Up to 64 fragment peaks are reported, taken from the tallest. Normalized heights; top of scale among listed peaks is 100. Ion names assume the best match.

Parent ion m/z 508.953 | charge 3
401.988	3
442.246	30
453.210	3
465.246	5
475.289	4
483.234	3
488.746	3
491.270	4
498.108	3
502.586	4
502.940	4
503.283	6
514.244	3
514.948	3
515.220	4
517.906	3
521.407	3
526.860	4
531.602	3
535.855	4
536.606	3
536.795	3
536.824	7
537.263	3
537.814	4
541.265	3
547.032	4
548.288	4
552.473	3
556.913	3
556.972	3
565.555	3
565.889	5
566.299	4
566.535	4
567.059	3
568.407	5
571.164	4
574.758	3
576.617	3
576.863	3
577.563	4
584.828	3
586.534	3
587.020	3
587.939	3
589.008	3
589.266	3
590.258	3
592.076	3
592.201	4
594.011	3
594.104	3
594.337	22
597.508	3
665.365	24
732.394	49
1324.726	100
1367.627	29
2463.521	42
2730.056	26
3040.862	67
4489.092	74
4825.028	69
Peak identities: y4 475.289, y6 +EQ 732.394, y9++ +LVK 536.824, y10++ +D 594.337, y11 +H 1324.726, y11+++ 442.246, b4 453.210, b5 +L 566.299, b6 +V 665.365, b5-H2O 548.288, precursor-NH3+++ 503.283, internal HDLV 465.246
Best candidate: SLHDLVKEQLQSK
Match confidence: 0.99
Mods: none
Elemental formula: C66H113N19O22
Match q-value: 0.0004
From protein: Stage IV sporulation protein A (spoIVA, Q182W3)
Taxon: Clostridioides difficile
Order not fixed by the main ion series: S1-L2, E8-Q9, L10-K13

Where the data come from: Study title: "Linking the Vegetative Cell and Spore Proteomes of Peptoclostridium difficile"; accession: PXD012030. The sample was sourced from Clostridioides difficile 630. Bead-beating lysis, reduction/alkylation, Lys-C/trypsin digestion, C18 desalting, ZIC-HILIC fractionation into 10 fractions; nanoLC C18 (120 min gradient) on Apex Ultra 7 T FT-ICR, data-dependent MS/MS; 15N metabolic labelling of vegetative cells. Sample details: strain: 630; method: 15N metabolic labelling; ZIC-HILIC fractionation; nanoLC FT-ICR MS/MS. The digesting enzyme was trypsin.